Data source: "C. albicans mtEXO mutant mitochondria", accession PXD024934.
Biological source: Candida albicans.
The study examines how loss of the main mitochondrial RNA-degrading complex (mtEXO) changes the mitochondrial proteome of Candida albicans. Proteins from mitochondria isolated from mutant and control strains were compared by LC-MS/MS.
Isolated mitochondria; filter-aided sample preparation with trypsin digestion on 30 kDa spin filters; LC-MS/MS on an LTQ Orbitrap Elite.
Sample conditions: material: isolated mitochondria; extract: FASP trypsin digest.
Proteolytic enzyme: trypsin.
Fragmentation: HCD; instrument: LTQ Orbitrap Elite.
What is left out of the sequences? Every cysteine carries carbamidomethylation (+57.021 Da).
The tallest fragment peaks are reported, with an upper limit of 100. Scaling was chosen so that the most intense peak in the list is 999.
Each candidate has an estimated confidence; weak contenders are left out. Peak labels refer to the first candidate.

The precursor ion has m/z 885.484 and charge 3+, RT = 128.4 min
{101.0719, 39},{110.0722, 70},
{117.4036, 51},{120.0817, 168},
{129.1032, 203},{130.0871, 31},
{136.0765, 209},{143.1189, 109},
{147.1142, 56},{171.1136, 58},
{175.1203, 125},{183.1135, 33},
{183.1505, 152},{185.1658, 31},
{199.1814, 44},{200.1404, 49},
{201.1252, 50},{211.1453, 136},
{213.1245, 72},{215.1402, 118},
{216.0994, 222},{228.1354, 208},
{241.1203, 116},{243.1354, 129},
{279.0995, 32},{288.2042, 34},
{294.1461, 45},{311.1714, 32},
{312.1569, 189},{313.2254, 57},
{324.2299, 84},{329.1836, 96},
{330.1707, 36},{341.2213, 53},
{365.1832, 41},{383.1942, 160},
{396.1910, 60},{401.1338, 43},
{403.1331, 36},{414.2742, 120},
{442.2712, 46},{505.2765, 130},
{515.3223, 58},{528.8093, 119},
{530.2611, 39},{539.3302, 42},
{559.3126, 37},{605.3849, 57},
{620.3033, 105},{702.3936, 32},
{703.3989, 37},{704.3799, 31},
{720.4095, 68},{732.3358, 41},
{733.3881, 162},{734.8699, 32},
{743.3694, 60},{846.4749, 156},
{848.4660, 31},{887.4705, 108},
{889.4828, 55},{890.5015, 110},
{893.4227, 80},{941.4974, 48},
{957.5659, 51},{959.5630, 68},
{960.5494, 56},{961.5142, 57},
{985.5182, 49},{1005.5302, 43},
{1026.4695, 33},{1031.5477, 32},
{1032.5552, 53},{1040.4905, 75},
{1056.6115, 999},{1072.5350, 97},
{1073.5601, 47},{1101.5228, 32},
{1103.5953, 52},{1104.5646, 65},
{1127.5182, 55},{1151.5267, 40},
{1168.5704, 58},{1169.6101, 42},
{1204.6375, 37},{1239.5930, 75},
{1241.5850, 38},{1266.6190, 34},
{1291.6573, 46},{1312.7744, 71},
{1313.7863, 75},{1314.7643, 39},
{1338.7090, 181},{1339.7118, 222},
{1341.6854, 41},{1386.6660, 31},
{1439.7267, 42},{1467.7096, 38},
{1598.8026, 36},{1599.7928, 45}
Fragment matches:
175.1203 y1
505.2765 y4
620.3033 y5
733.3881 y6
846.4749 y7
959.5630 y8
1056.6115 y9
528.8093 y9++
228.1354 b3
341.2213 b4
442.2712 b5
985.5182 b10
1169.6101 b12
743.3694 b15++
734.8699 b15-NH3++
200.1404 a3
313.2254 a4
414.2742 a5
311.1714 internal NTL-H2O
324.2299 internal LPL
329.1836 internal NTL
101.0719 immonium Q
110.0722 immonium H
120.0817 immonium F
Peptide: GGIITTSFHASPTNTLPLLIDQTTR (0.99)
Mods: none | Molecular formula: C117H192N32O38 | Calculated monoisotopic mass: 2653.4075 Da | Intensity explained: 37% | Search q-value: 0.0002 | Taxon: Candida albicans | Order not shown by the fragments: G1-I3, T6-A10, S11-P12, T13-T15, Q22-T24